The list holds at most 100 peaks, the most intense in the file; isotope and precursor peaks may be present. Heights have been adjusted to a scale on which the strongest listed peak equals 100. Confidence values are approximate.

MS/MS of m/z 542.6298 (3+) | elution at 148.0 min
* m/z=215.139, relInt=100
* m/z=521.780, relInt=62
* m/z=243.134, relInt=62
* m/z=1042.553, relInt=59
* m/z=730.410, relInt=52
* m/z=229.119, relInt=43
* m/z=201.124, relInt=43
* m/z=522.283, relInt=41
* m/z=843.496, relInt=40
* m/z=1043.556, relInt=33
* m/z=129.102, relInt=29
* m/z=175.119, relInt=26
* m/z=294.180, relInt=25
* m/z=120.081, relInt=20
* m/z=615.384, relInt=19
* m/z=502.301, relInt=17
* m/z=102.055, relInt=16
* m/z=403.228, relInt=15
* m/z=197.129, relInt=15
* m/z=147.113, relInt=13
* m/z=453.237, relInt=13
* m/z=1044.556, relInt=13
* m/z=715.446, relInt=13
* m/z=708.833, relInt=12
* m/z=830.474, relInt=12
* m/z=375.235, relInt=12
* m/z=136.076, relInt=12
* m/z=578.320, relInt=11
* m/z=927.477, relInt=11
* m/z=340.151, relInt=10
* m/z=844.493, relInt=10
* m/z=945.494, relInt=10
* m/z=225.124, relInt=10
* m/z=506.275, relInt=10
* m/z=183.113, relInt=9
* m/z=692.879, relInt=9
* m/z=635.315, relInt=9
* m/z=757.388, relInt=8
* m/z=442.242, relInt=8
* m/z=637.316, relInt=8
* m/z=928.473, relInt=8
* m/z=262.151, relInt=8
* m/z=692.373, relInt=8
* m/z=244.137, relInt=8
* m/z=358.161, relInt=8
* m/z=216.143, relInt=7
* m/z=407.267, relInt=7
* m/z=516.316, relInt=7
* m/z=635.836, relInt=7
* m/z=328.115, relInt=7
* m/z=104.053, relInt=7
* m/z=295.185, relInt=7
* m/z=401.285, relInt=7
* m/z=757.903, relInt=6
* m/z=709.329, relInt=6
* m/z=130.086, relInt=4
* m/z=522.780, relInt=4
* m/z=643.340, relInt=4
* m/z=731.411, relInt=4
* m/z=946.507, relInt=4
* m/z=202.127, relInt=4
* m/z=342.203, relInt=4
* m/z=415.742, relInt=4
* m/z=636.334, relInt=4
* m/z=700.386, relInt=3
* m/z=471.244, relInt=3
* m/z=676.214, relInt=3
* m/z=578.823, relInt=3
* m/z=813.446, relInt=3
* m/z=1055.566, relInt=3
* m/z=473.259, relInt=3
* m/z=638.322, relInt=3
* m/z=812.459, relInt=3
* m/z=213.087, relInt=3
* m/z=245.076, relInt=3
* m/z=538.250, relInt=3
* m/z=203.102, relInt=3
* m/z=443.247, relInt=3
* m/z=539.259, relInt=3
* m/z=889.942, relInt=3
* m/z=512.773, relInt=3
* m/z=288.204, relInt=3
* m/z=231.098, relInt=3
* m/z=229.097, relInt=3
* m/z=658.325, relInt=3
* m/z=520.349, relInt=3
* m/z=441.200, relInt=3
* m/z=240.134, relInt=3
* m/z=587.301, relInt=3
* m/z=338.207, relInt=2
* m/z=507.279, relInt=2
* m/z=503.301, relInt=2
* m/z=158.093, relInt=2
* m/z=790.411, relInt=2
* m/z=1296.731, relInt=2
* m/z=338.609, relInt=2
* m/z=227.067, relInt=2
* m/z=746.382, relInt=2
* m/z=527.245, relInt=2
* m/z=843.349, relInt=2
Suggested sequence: LELDIPDDAKDLIR
Assignment confidence: 99%
Not ruled out: none
Intensity explained: 61% | Bonds covered: 11 of 13 | Species: Homo sapiens | Precursor neutral mass: 1624.868 Da | Residues the ladder does not order: L1-E2, A9-K10
Peak identities: 102.055 is imm E | 158.093 is y1-NH3 | 175.119 is y1 | 201.124 is LD-CO internal | 202.127 is LD-CO internal iso1 | 213.087 is PD internal | 215.139 is a2 | 216.143 is a2 iso1 | 225.124 is b2-H2O | 229.119 is LD internal | 243.134 is b2 | 244.137 is b2 iso1 | 288.204 is y2 | 328.115 is PDD internal | 338.207 is b3-H2O | 340.151 is ELD-H2O internal | 342.203 is LDI internal | 358.161 is ELD internal | 401.285 is y3 | 415.742 is y7^2 | 441.200 is DIPD internal | 443.247 is a4 | 453.237 is b4-H2O | 471.244 is b4 | 473.259 is y8^2 | 512.773 is y9-H2O^2 | 516.316 is y4 | 521.780 is y9^2 | 522.283 is y9^2 iso1 | 522.780 is y9^2 iso2 | 527.245 is PDDAK internal | 578.320 is y10^2 | 578.823 is y10^2 iso1 | 635.836 is y11^2 | 636.334 is y11^2 iso1 | 692.373 is y12^2 | 692.879 is y12^2 iso1 | 715.446 is y6 | 812.459 is y7-H2O | 813.446 is y7-NH3 | 830.474 is y7 | 927.477 is y8-H2O | 928.473 is y8-H2O iso1 | 945.494 is y8 | 1042.553 is y9 | 1043.556 is y9 iso1 | 1044.556 is y9 iso2

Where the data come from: The sample material stems from Homo sapiens. The sample: material: cell line. Protein cleavage by trypsin. Ions fragmented via HCD.